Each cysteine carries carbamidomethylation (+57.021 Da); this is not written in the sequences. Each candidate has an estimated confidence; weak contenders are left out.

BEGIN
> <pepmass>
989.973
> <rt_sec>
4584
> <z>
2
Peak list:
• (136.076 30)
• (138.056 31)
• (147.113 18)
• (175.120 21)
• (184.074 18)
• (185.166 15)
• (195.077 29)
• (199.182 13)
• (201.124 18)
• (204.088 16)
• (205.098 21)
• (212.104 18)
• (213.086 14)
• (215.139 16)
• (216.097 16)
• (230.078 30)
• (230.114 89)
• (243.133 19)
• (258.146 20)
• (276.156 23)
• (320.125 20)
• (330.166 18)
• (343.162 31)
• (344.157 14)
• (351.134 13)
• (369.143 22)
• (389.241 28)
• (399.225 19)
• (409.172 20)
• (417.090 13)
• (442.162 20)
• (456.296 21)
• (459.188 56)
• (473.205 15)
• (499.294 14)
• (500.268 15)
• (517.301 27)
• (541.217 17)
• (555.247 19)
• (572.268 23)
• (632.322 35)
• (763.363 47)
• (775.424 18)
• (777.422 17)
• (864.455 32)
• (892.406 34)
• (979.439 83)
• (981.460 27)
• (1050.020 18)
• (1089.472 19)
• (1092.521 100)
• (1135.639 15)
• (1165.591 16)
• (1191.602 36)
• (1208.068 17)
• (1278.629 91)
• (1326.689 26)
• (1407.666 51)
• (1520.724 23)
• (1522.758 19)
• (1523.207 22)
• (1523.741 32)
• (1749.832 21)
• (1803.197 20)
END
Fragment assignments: y1 147.113, y2 276.156, y3 389.241, y4 517.301, y5 632.322, y6 763.363, y7 892.406, y8 979.439, y9 1092.521, y10 1191.602, y11 1278.629, y12 1407.666, y13 1520.724, y15 1749.832, b2 230.114, b3 344.157, b4 459.188, b5 572.268, y2-H2O 258.146, y4-H2O 499.294, y4-NH3 500.268, b2-H2O 212.104, b2-NH3 213.086, b4-NH3 442.162, b5-NH3 555.247, p-NH3++ 981.460, internal-IS 201.124, internal-LE-CO 215.139, internal-ND 230.078, internal-LE 243.133, internal-LES 330.166, internal-NDL 343.162
Proposed peptide: TQNDLESVISEMDQLEK, 99%
Mods: none | Calculated monoisotopic mass: 1977.9201 Da | Observed mass: 1977.931 Da

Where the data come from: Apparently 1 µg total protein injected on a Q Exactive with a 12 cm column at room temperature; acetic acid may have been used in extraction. The proteins were cleaved with trypsin. Fragment ions were generated by HCD.